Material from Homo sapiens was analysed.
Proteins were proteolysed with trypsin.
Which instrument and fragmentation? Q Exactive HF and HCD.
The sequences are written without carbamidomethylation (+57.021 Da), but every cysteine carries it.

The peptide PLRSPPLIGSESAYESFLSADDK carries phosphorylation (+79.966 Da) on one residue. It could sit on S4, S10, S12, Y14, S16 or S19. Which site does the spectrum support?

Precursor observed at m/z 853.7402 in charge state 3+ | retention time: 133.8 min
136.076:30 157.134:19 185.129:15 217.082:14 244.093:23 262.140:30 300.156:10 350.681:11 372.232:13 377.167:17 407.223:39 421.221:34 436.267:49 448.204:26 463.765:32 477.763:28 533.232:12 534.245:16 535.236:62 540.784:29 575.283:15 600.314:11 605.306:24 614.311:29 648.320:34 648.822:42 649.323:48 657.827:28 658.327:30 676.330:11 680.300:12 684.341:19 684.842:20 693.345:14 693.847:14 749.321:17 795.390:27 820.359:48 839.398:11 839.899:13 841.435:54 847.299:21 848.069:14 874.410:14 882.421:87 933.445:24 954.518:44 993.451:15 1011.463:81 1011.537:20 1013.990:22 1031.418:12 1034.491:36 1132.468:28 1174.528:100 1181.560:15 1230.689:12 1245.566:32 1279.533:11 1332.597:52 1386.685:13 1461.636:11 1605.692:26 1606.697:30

The site that agrees with b7++ at 421.221, b7 at 841.435 and b8 at 954.518 is S4 and not S10. b7 at 841.435, b8 at 954.518 and y12 at 1332.597 can be matched with the modification on S4, but not with it on S12. b7 at 841.435, y10 at 1174.528 and y12 at 1332.597 can be explained by S4 but not by Y14. The modification is located at S4, i.e. PLRS[Phospho]PPLIGSESAYESFLSADDK.

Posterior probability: 99%
Ions assigned:
immonium Y	136.08
int(SE)	217.08
y2	262.14
b7-H3PO4++	372.23
y3	377.17
b7++	421.22
b4-H3PO4	436.27
y4	448.20
b8++	477.76
b4	534.25
y5	535.24
b10-H2O++	540.78
b11-H2O++	605.31
b11++	614.31
y6	648.32
b12-H2O++	648.82
b12-H2O++ isotope	649.32
b12++	657.83
b12++ isotope	658.33
b13-H2O++	684.34
b13-H2O++ isotope	684.84
b13++	693.35
b13++ isotope	693.85
y7	795.39
b15++	839.40
b15++ isotope	839.90
b7	841.44
p-NH3+++	848.07
y8	882.42
b8	954.52
y9-H2O	993.45
y9	1011.46
b9	1011.54
y10	1174.53
y11	1245.57
y12	1332.60
y13	1461.64
y15	1605.69
y15 isotope	1606.70